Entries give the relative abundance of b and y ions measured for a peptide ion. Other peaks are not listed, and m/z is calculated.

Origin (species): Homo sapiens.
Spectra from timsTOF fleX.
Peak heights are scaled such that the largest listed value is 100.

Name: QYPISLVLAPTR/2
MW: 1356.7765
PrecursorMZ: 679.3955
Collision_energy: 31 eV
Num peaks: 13
292.129 28 b2
373.219 5 y3
389.182 18 b3
444.257 36 y4
557.341 32 y5
656.409 16 y6
702.382 26 b6
769.493 40 y7
801.451 13 b7
856.525 41 y8
914.535 21 b8
969.609 19 y9
1066.662 100 y10

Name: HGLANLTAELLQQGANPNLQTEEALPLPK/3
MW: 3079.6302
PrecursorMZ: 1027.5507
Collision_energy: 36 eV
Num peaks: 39
454.302 52 y4
510.777 63 b10++
567.319 57 b11++
567.386 43 y5
606.336 36 b6
631.349 18 b12++
695.378 58 b13++
707.383 31 b7
723.889 95 b14++
725.401 50 y13++
759.407 45 b15++
767.466 15 y7
778.421 44 b8
782.422 37 y14++
816.429 100 b16++
817.941 28 y15++
846.452 23 y16++
864.955 41 b17++
896.509 31 y8
907.463 32 b9
910.481 17 y17++
921.977 31 b18++
974.510 68 y18++
978.518 42 b19++
997.556 42 y9
1020.547 13 b10
1125.615 42 y10
1133.631 28 b11
1222.114 38 b23++
1238.158 33 y23++
1238.699 42 y11
1257.633 36 b24++
1261.690 36 b12
1314.175 32 b25++
1352.742 30 y12
1389.749 23 b13
1449.795 48 y13
1563.838 8 y14
1691.896 33 y16

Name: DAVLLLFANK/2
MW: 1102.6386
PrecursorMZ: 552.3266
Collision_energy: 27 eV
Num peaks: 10
286.140 59 b3
332.193 55 y3
399.224 46 b4
479.261 44 y4
512.308 47 b5
592.345 44 y5
705.429 100 y6
818.513 54 y7
843.497 21 b8
917.582 36 y8

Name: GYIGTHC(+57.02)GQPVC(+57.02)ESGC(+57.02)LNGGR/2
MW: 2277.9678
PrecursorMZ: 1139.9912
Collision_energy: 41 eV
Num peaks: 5
629.304 80 b6
974.415 42 b9
1109.446 100 y10
1170.536 71 b11
1459.609 87 b13

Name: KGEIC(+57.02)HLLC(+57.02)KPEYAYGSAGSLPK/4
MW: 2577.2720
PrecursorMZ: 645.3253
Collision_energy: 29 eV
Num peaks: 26
357.250 22 y3
419.716 100 b7++
428.250 10 b4
440.232 46 y9++
444.282 22 y4
476.258 44 b8++
501.303 18 y5
572.340 42 y6
588.281 23 b5
659.372 21 y7
670.330 26 y13++
716.394 25 y8
725.340 16 b6
733.368 39 b12++
734.378 18 y14++
814.900 46 b13++
870.935 56 y16++
879.457 13 y9
927.477 31 y17++
931.950 44 b15++
950.494 20 y10
951.508 18 b8
960.461 24 b16++
1111.522 31 b20++
1111.539 26 b9
1242.600 5 y12

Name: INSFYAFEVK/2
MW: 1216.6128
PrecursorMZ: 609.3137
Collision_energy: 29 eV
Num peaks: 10
522.292 36 y4
593.329 47 y5
625.298 49 b5
696.335 69 b6
756.393 86 y6
843.404 27 b7
903.461 43 y7
972.446 31 b8
990.493 100 y8
1104.536 34 y9

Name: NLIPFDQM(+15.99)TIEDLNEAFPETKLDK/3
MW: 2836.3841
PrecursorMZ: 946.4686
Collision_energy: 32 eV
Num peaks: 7
341.218 29 b3
881.449 77 y15++
977.530 46 y8
1069.520 83 y18++
1189.592 68 b10
1249.094 100 y21++
1305.636 55 y22++

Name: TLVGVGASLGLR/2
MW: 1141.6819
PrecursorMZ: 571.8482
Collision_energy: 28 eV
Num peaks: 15
215.139 5 b2
314.207 26 b3
371.229 36 b4
458.309 35 y4
470.297 27 b5
527.319 23 b6
545.341 27 y5
598.356 32 b7
616.378 30 y6
673.399 49 y7
772.468 28 y8
798.472 35 b9
829.489 35 y9
928.557 100 y10
1041.641 24 y11

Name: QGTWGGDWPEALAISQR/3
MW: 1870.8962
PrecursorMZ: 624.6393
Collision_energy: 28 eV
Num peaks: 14
303.178 25 y2
390.210 53 y3
492.777 54 y9++
503.294 28 y4
530.236 54 b5
574.331 8 y5
687.415 65 y6
702.284 37 b7
758.452 42 y7
887.495 28 y8
888.363 100 b8
984.547 47 y9
1114.459 37 b10
1185.496 29 b11

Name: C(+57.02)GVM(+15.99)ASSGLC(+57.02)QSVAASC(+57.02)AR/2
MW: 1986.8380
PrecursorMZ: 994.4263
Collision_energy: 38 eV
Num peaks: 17
317.128 72 b3
493.219 100 y4
535.200 36 b5
564.256 64 y5
635.293 60 y6
709.264 63 b7
734.361 33 y7
766.286 65 b8
821.393 58 y8
879.370 47 b9
949.452 64 y9
1039.401 46 b10
1109.483 24 y10
1254.491 60 b12
1279.588 12 y12
1366.620 13 y13
1453.652 24 y14

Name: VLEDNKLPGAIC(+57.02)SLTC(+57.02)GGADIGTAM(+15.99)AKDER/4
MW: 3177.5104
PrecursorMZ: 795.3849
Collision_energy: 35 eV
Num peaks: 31
419.188 50 y3
519.285 73 b10++
547.283 56 y4
571.272 50 b5
575.827 71 b11++
618.321 68 y5
647.309 62 y12++
655.842 38 b12++
675.820 39 y13++
699.358 30 b13++
699.367 52 b6
704.330 65 y14++
765.356 11 y6
784.346 53 y15++
806.424 100 b15++
812.451 51 b7
834.869 85 y16++
836.393 83 y7
891.411 62 y17++
909.504 19 b8
914.950 44 b17++
934.927 64 y18++
937.441 48 y8
966.525 56 b9
994.462 18 y9
1014.943 56 y19++
1037.563 47 b10
1107.546 33 y10
1150.647 37 b11
1184.041 14 y23++
1380.672 32 b27++

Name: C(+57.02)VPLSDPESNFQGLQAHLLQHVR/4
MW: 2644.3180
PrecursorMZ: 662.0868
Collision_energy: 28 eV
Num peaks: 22
451.770 19 y7++
470.243 35 b4
539.305 6 y4
551.317 34 y9++
557.275 22 b5
636.370 98 y11++
652.389 41 y5
672.302 51 b6
700.399 57 y12++
765.473 32 y6
769.355 35 b7
773.934 100 y13++
830.955 51 y14++
874.471 35 y15++
898.398 35 b8
902.532 33 y7
973.569 41 y8
987.519 31 y17++
1088.548 64 y19++
1099.472 23 b10
1246.541 16 b11
1399.792 32 y12